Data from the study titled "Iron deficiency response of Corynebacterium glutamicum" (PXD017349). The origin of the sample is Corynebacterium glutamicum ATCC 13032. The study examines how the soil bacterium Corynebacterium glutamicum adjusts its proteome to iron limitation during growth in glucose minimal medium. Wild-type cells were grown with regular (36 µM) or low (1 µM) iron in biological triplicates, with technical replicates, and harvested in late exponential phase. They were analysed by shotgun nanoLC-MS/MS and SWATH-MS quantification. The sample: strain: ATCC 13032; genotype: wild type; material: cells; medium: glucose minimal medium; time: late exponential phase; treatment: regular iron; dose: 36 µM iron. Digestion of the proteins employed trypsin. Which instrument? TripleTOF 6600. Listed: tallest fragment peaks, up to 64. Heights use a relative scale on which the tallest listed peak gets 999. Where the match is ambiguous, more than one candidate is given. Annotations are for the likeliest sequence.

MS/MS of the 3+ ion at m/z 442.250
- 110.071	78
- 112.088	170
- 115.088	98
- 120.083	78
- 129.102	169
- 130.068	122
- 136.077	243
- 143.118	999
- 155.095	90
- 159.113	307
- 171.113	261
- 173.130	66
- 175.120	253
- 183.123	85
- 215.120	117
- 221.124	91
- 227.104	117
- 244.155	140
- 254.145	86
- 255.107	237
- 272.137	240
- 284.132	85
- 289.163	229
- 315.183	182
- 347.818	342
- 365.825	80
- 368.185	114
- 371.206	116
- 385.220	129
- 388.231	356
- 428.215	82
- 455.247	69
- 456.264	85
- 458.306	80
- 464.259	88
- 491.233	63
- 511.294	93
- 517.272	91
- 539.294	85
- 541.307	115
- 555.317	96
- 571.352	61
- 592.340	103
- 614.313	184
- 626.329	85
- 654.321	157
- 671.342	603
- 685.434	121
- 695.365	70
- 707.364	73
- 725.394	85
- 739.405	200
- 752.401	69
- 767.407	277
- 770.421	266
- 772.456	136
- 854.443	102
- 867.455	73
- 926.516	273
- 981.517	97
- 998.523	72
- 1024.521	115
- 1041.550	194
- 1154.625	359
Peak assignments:
m/z 175.120: y1 +R
m/z 289.163: y3 +GG
m/z 388.231: y4 +V
m/z 517.272: y5 +E
m/z 671.342: y7 +GP
m/z 770.421: y8 +V
m/z 926.516: y9 +R
m/z 1041.550: y10 +D
m/z 1154.625: y11 +I
m/z 171.113: b2 +GL
m/z 555.317: b5 +IDR
m/z 272.137: y3-NH3
m/z 371.206: y4-NH3
m/z 654.321: y7-NH3
m/z 752.401: y8-H2O
m/z 455.247: y9-NH3(2+)
m/z 1024.521: y10-NH3
m/z 143.118: a2
m/z 227.104: internal PE
m/z 385.220: internal IDR
m/z 112.088: Imm-R-NH3
Best hit: GLIDRVGPEVGGR
Confidence: 0.99
Formula: C56H97N19O18
Theoretical neutral mass: 1323.7259 Da
Explained intensity: 50%
Bond coverage: 9 of 12
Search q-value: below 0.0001
Protein: Argininosuccinate lyase (argH, O88101)
Protein positions: 98-110
Precursor neutral mass: 1323.728 Da